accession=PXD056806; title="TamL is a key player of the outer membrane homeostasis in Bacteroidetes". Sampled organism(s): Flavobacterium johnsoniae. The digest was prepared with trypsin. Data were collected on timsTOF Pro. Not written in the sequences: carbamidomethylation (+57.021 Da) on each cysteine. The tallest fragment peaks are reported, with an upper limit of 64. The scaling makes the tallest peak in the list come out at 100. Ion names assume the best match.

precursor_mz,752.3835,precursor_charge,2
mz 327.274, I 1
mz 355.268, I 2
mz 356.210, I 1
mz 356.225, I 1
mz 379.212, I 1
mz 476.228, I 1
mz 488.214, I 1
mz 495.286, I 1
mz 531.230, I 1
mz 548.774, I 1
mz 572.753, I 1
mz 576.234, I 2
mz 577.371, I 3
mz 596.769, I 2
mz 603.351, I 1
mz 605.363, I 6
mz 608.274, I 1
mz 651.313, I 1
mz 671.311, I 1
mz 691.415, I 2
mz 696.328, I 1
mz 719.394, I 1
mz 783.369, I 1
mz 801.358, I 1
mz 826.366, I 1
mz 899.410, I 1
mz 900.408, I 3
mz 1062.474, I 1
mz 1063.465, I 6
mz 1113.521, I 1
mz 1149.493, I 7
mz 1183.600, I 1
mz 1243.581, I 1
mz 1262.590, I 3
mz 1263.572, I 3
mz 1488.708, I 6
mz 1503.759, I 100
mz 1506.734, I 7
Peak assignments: y3 379.212, y5 671.311, y7 899.410, y8 1062.474, y9 1149.493, y10 1262.590, b3 355.268, b5 605.363, a3 327.274, a5 577.371, precursor 1503.759
Candidate sequences: {"KIISYNNYEGFR": "90%"}
Bond coverage: 6 of 11; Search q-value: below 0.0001; Measured neutral mass: 1502.752 Da; Residues whose order the peaks leave open: K1-I2, Y8-E9, G10-R12